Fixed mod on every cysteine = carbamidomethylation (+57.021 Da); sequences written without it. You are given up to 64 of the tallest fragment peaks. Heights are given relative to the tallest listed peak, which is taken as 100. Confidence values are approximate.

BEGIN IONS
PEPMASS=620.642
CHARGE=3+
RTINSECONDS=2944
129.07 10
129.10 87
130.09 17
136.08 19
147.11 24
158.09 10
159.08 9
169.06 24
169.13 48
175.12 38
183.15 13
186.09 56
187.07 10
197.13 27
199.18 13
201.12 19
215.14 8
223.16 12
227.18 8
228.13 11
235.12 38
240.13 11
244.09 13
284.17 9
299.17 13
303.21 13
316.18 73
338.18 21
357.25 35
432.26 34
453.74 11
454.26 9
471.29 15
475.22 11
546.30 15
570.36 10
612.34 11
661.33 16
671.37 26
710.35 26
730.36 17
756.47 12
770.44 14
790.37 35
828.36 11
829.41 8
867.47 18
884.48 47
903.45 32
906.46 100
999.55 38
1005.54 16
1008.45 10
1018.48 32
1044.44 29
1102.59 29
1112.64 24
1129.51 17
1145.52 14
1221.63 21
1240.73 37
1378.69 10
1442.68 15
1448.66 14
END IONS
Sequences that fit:
#1 GQILSTNQDLEDNEKR: 99%
Molecular formula: C75H126N24O31
Intensity explained: 24%
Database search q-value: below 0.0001
Protein: Putative arf gtpase-activating protein (A0A3Q0KTV1)
Precursor neutral mass: 1858.904 Da
Peaks accounted for: 175.12 (y1); 303.21 (y2); 432.26 (y3); 546.30 (y4); 661.33 (y5); 790.37 (y6); 903.45 (y7); 1018.48 (y8); 1448.66 (y12); 186.09 (b2); 299.17 (b3); 1129.51 (y9-NH3); 829.41 (y14-NH3++); 169.06 (b2-NH3); 158.09 (a2)

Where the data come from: The sample was sourced from Schistosoma mansoni. Conditions of this sample: material: male head; time: adult, 45 days after mouse infection; sex: male. Protein digestion was performed with trypsin.